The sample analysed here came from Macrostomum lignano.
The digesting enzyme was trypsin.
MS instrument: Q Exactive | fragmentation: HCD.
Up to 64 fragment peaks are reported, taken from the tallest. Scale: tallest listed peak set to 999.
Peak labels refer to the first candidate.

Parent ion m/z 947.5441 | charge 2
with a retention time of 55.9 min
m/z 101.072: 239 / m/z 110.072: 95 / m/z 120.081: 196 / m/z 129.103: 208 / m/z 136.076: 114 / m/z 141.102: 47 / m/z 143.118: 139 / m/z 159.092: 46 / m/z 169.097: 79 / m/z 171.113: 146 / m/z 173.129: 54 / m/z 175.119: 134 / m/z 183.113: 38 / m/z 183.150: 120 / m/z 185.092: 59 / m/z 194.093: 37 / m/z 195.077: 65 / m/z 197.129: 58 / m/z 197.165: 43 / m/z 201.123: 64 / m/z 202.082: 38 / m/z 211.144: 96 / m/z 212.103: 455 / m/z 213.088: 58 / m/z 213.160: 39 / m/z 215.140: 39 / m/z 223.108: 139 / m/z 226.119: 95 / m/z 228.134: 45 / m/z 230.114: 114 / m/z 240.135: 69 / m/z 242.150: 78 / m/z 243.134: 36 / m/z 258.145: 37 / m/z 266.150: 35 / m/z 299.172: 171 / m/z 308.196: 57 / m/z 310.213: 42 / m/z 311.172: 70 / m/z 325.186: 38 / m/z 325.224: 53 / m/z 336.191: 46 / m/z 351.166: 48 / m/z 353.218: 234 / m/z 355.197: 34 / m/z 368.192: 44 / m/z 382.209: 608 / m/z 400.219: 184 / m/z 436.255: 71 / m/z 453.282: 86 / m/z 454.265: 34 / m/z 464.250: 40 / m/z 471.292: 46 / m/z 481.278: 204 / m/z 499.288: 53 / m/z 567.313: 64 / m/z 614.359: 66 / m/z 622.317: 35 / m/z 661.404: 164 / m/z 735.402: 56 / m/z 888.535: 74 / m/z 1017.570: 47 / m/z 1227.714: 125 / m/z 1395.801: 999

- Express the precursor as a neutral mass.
  Taking the proton mass 1.00728 off the m/z and then multiplying by 2 gives 1893.074 Da.

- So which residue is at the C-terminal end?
  Residue: arginine (R).

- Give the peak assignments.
  1395.801 y12; 382.209 b4-H2O; 212.103 int(QT-H2O); 101.072 immonium Q; 481.278 b5-H2O; 400.219 b4; 299.172 b3; 661.404 y5; 171.113 b2; 143.118 a2; 175.119 y1; 1227.714 y10; 183.150 int(PL-CO); 230.114 int(QT); 136.076 immonium Y; 211.144 int(PL); 169.097 int(PA); 242.150 int(LQ); 888.535 y7; 614.359 y10++; 567.313 int(PLENI); 201.123 int(TV); 197.129 int(VP); 173.129 int(TV-CO); 499.288 b5; 1017.570 y8; 141.102 int(PA-CO); 471.292 a5; 228.134 int(NI); 215.140 int(LE-CO); 325.186 int(NIP); 183.113 int(TV-H2O); 243.134 int(LE); 266.150 int(PAP); 622.317 int(PAPLEN)

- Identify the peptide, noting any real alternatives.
  GLQTVPAPLENIPLYIR - very strong, 99%

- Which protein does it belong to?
  P-type domain-containing protein (A0A1I8GC85), residues 758 to 774 (shared; other genes: 8).

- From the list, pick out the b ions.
  b2, b3, b4 and b5.